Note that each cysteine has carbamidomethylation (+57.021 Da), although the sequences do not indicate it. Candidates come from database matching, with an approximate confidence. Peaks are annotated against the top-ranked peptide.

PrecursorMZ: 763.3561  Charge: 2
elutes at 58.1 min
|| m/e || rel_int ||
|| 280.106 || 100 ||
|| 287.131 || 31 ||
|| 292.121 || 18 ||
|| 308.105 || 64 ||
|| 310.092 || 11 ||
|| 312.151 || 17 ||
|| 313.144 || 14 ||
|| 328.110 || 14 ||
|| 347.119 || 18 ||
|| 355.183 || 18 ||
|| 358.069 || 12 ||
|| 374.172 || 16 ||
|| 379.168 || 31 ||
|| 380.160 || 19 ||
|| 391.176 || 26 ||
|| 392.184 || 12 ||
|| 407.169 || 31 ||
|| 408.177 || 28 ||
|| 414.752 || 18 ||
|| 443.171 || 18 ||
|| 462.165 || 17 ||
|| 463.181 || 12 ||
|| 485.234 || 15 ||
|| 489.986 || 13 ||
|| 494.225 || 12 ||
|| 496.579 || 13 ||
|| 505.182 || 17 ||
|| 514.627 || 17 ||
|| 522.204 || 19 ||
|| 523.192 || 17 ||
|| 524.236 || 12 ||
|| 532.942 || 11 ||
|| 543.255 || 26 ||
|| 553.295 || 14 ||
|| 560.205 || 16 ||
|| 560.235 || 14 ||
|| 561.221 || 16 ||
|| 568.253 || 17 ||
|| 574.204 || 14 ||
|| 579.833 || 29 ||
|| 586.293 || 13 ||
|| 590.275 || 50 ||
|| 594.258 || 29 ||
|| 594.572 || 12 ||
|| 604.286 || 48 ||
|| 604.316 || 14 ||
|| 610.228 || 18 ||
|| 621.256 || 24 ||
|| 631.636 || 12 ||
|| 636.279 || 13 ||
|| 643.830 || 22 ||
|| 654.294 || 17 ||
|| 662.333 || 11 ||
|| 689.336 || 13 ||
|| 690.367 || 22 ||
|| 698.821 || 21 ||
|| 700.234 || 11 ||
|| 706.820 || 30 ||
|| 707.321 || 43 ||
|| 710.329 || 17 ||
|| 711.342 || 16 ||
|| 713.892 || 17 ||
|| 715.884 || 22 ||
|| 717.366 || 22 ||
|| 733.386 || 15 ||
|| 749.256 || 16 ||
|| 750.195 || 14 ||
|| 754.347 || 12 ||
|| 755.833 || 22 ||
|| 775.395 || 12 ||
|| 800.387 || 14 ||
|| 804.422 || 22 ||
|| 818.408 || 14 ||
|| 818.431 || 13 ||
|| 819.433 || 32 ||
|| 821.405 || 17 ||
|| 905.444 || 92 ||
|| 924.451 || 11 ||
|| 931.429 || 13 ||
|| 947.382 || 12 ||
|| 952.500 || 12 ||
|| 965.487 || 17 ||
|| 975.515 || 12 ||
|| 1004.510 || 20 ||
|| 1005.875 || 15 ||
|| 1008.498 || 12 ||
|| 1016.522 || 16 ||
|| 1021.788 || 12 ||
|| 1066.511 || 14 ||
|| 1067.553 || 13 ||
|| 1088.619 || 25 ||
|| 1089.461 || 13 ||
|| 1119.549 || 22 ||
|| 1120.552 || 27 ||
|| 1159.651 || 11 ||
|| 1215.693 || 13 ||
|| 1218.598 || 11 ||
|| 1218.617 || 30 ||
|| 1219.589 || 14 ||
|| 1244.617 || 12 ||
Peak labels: y3 +EDK (391.18), y5 +NV (604.29), y6 +L (717.37), y7 +T (818.43), y8 +S (905.44), y9 +V (1004.51), y10 +D (1119.55), y11 +V (1218.62), b2 +CF (308.11), b3 +V (407.17), b4 +D (522.20), b5 +V (621.26), a2 (280.11), a3 (379.17), precursor-H2O++ (754.35), y10 M+1 (1120.55)
Peptide candidates:
1. CFVDVSTLNVEDK (confidence 99%)
Modified residues: only the fixed ones
Elemental formula: C65H104N16O24S
Precursor mass error: -10.1 ppm
Matched intensity: 29%
Cleavages seen: 8 of 12
Neutral mass: 1524.698 Da
Order not shown by the fragments: C1-F2, N9-V10, E11-K13

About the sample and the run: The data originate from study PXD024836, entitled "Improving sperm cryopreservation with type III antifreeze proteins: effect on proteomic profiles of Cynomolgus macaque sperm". The digest was prepared with trypsin. Spectra from timsTOF Pro.